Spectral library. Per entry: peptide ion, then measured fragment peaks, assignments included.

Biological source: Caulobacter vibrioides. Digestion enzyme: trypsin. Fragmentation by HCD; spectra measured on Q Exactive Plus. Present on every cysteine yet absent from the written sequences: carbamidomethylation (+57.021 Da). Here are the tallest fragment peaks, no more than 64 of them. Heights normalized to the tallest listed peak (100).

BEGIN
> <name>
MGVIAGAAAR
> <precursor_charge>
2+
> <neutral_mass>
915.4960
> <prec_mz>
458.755
                     Mass    relative abundance [%]                assignment
                   66.876                        32
                   66.880                         4
                   70.066                        10
                   72.082                        59                    imm(V)
                   72.086                         3
                   74.061                         3
                   84.045                         7
                   84.082                        11
                   86.097                       100                  imm(L/I)
                  102.056                         3
                  104.054                        12                    imm(M)
                  110.072                         7
                  115.087                         2
                  120.081                         7
                  129.102                        18
                  136.076                         4
                  143.118                        28
                  167.056                         7
                  171.113                        15
                  173.092                         2
                  175.118                        16                        y1
                  185.165                        11            internal-VI-CO
                  189.069                        26                        b2
                  201.124                         4
                  213.159                         3               internal-VI
                  215.139                         9
                  225.043                         8
                  229.119                         3
                  239.095                         7
                  243.135                         3
                  288.136                        18                        b3
                  299.060                         4
                  300.160                         3
                  361.220                         3
                  432.256                         8
                  437.262                         2
                  437.594                         3
                  445.253                        19                        y5
                  503.294                        22
                  504.291                         3
                  516.288                        30                        y6
                  542.335                         2
                  629.373                        15                        y7
                  632.334                        17
                  687.382                         3
                  745.420                        15
                  785.454                         7                        y9
                  802.405                         3
END
Match confidence: 0.99

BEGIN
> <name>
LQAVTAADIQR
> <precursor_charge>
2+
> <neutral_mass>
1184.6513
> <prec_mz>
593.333
                     Mass    relative abundance [%]                assignment
                   84.045                         4                imm(Q-NH3)
                   84.081                         1
                   86.097                       100                  imm(L/I)
                   91.058                         6
                  101.071                         4                    imm(Q)
                  110.072                         3
                  112.087                         2                imm(R-NH3)
                  129.102                         3
                  130.086                         1
                  131.118                        55
                  143.118                         5            internal-AV-CO
                  158.092                         1                    y1-NH3
                  167.055                         4
                  171.113                         3               internal-AV
                  172.107                         3            internal-QA-CO
                  173.092                         3               internal-TA
                  175.119                        15                        y1
                  182.092                         3
                  197.128                         1
                  200.103                         5               internal-QA
                  201.123                         3               internal-VT
                  208.096                         8
                  214.155                         6                        a2
                  221.084                         1
                  225.123                        22                    b2-NH3
                  228.200                         1
                  239.095                         8
                  242.150                        79                        b2
                  254.149                         3          internal-AVT-H2O
                  268.139                         1
                  272.160                         3              internal-AVT
                  285.009                        13
                  286.150                         6                    y2-NH3
                  296.159                         4                    b3-NH3
                  299.061                         8
                  299.170                         6              internal-QAV
                  303.177                         3                        y2
                  313.186                        50                        b3
                  355.027                         1
                  355.069                        34
                  356.068                         2
                  359.155                         3             internal-TAAD
                  373.080                         3
                  382.208                         1
                  384.261                         5
                  399.237                         1                    y3-NH3
                  415.037                         1
                  416.261                        25                        y3
                  418.995                         3
                  458.224                         1
                  527.785                         7                y10-H2O^2+
                  529.265                         1
                  531.288                         8                        y4
                  602.324                        13                        y5
                  632.366                         2
                  673.362                        22                        y6
                  756.395                         1                    y7-H2O
                  757.382                         1                    y7-NH3
                  774.409                        60                        y7
                  873.477                        32                        y8
                  926.508                         1                    y9-H2O
                  927.490                         2                    y9-NH3
                  944.515                        76                        y9
                 1055.544                         4                   y10-NH3
END
Match confidence: 0.99

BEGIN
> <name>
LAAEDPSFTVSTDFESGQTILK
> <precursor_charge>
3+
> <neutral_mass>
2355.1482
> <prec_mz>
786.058
                     Mass    relative abundance [%]                assignment
                  173.129                        16            internal-TV-CO
                  185.092                        10               internal-PS
                  185.128                        57                        b2
                  201.123                        11               internal-TV
                  228.384                        12
                  235.107                        15               internal-SF
                  249.124                        12               internal-FT
                  256.164                        14                        b3
                  260.196                        41                        y2
                  286.104                        14
                  314.150                         8
                  316.114                        27              internal-AED
                  370.377                         9
                  415.195                        28
                  474.328                        13                        y4
                  500.235                        39                        b5
                  659.413                        25                        y6
                  684.319                        10                        b7
                  746.442                       100                        y7
                  760.653                        11
                  831.388                        15                        b8
                  875.477                        33                        y8
                  914.425                        28                    b9-H2O
                  932.435                        15                        b9
                 1022.553                        31                        y9
                 1137.572                        31                       y10
                 1238.635                        10                       y11
                 1325.651                        40                       y12
END
Match confidence: 0.99

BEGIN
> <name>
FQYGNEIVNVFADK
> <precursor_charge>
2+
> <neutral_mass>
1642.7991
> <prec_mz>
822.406
                     Mass    relative abundance [%]                assignment
                  120.081                       100                    imm(F)
                  129.102                         8                    y1-H2O
                  136.076                        11                    imm(Y)
                  147.113                         5                        y1
                  165.102                        52
                  214.119                         2               internal-VN
                  221.092                         2               internal-YG
                  228.341                         3
                  242.081                         8
                  244.092                         3               internal-NE
                  247.108                         2
                  248.139                         3                        a2
                  259.107                        18                    b2-NH3
                  262.140                         9                        y2
                  264.135                         2
                  276.134                        53                        b2
                  301.113                         2              internal-GNE
                  333.176                        13                        y3
                  349.155                         2
                  439.196                         3                        b3
                  464.181                         3
                  480.246                        22                        y4
                  579.311                         4                        y5
                  593.243                         4                    b5-NH3
                  645.676                         3
                  659.311                         3
                  693.359                        16                        y6
                  739.872                         3                y13-H2O^2+
                  792.420                        18                        y7
                  905.515                        11                        y8
                  906.504                        10
                 1034.556                         5                        y9
                 1148.577                         8                       y10
                 1205.613                        13                       y11
                 1368.663                        17                       y12
                 1369.681                        19
END
Match confidence: 0.99